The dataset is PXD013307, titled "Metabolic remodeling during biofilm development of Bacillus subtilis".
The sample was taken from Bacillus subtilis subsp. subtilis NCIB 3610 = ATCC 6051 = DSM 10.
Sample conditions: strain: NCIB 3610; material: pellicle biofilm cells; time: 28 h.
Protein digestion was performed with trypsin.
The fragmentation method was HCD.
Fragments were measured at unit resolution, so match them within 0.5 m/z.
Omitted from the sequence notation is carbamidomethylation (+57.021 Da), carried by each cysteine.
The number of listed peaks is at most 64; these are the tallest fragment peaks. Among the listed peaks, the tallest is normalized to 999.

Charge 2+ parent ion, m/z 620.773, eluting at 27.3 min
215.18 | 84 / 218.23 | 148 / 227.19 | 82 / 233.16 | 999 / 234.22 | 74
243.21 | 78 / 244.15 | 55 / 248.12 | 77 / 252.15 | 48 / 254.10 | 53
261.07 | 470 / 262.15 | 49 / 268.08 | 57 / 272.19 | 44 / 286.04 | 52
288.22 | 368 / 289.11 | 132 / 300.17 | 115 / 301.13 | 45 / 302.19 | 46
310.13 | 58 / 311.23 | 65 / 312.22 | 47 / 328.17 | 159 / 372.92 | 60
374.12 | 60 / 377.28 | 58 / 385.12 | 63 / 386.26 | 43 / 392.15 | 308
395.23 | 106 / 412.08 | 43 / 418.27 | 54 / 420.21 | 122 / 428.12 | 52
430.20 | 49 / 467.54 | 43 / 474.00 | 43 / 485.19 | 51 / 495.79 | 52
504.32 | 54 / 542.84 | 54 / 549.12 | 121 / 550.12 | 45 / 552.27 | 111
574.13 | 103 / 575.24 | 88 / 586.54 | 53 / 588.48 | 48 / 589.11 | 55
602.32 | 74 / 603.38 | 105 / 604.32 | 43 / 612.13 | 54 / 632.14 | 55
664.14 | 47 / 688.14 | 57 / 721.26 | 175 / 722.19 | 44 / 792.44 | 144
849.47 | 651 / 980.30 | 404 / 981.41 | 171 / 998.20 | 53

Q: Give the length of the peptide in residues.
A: A total of 12 residues.

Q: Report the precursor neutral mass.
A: (m/z − 1.00728) × 2 = 1239.531 Da.

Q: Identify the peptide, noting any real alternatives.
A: M[Oxidation]LMGAGDEMAAK, probability 0.99

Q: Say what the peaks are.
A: a2 at 233.16; y9 at 849.47; b2 at 261.07; y10 at 980.30; b3 at 392.15; y7 at 721.26; y10 13C at 981.41; y2 at 218.23; y8 at 792.44; y4 at 420.21; y5 at 549.12; b2-H2O at 243.21; y5 13C at 550.12; y7 13C at 722.19; y3-NH3 at 272.19

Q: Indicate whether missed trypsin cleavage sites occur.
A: Zero missed sites.